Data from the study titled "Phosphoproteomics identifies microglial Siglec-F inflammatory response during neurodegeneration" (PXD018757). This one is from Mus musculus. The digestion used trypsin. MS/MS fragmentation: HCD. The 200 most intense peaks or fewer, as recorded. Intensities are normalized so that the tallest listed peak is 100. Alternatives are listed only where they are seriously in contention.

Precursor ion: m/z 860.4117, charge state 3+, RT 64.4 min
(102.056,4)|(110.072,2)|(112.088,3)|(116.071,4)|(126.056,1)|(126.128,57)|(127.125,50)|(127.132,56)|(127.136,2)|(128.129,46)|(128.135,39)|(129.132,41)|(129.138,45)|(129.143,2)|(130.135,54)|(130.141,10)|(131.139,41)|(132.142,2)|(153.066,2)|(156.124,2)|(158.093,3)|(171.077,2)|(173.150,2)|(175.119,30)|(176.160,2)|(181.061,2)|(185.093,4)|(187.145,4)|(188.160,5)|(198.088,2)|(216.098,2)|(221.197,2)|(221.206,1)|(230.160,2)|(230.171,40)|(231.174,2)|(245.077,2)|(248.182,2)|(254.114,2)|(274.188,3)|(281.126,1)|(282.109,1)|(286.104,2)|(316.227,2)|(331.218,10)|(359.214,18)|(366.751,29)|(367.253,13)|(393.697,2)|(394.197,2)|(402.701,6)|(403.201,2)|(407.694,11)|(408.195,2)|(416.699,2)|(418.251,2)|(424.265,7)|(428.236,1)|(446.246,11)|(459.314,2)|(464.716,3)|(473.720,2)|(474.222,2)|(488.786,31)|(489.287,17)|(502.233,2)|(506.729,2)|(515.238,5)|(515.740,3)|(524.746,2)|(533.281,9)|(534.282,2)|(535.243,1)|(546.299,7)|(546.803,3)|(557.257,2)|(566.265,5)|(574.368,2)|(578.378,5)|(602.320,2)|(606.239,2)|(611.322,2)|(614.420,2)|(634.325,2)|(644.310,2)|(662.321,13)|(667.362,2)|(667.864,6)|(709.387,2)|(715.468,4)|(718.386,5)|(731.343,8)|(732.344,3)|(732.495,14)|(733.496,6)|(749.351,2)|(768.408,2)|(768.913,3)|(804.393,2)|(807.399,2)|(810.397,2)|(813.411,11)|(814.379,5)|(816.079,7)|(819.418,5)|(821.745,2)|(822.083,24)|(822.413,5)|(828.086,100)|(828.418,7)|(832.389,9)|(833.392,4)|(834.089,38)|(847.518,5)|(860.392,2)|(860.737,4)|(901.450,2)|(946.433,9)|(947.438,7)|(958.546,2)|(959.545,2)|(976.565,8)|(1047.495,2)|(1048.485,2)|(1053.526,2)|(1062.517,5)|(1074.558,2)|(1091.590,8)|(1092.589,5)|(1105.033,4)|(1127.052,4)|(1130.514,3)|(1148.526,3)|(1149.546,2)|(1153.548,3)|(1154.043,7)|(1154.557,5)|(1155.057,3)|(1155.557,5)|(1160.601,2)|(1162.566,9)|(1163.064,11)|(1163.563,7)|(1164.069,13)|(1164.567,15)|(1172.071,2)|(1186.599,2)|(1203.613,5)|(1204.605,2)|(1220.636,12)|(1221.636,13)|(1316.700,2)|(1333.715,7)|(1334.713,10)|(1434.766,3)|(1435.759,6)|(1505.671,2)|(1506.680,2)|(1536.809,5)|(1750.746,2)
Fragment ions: 102.056 [Imm-E], 112.088 [Imm-R-NH3], 126.128 [tag reporter], 127.125 [tag reporter], 127.132 [tag reporter], 127.136 [tag reporter], 128.129 [tag reporter], 128.135 [tag reporter], 129.132 [tag reporter], 129.138 [tag reporter], 129.143 [tag reporter], 130.135 [tag reporter], 130.141 [tag reporter], 131.139 [tag reporter], 132.142 [tag reporter 13C], 158.093 [y1-NH3], 175.119 [y1], 198.088 [NT-H2O internal], 216.098 [NT internal], 230.171 [whole tag], 231.174 [whole tag 13C], 245.077 [ED internal], 274.188 [y2], 316.227 [y3²⁺], 331.218 [a1], 359.214 [b1], 366.751 [y4²⁺], 367.253 [y4²⁺ 13C], 418.251 [a2], 424.265 [y5²⁺], 428.236 [b2-H2O], 446.246 [b2], 459.314 [TK(+229.16) internal], 488.786 [y6²⁺], 489.287 [y6²⁺ 13C], 533.281 [b3], 534.282 [b3 13C], 546.299 [y7²⁺], 546.803 [y7²⁺ 13C], 614.420 [y3-NH3], 634.325 [a4], 644.310 [b4-H2O], 662.321 [b4], 667.362 [y9²⁺], 715.468 [y4-NH3], 731.343 [b5-H2O], 732.344 [b5-H2O 13C], 732.495 [y4], 733.496 [y4 13C], 749.351 [b5], 768.408 [y11²⁺], 768.913 [y11²⁺ 13C], 832.389 [b6-H3PO4], 833.392 [b6-H3PO4 13C], 847.518 [y5], 946.433 [b7-H3PO4], 947.438 [b7-H3PO4 13C], 958.546 [y6-H2O], 959.545 [y6-NH3], 976.565 [y6], 1074.558 [y7-NH3], 1091.590 [y7], 1092.589 [y7 13C], 1148.526 [b9-H3PO4], 1203.613 [y8-NH3], 1220.636 [y8], 1221.636 [y8 13C], 1316.700 [y9-NH3], 1333.715 [y9], 1334.713 [y9 13C], 1434.766 [y10], 1505.671 [b12-H3PO4], 1506.680 [b12-H3PO4 13C]
What it could be:
#1 (+229.16)-ESSEST(+79.97)NTTIEDEDTK(+229.16)VR, good, 85%
#2 (+229.16)-ESSES(+79.97)TNTTIEDEDTK(+229.16)VR, speculative, 15%
The doubt is over which residue is modified.
PTMs: a TMT 6/10/11-plex tag on the N-terminus, phosphorylation on T6 and a TMT 6/10/11-plex tag on K16
Precursor mass error: +3.1 ppm
Intensity explained: 66%
Backbone bonds with an ion: 16 of 17
Measured neutral mass: 2578.213 Da
Residues whose order the peaks leave open: T6-N7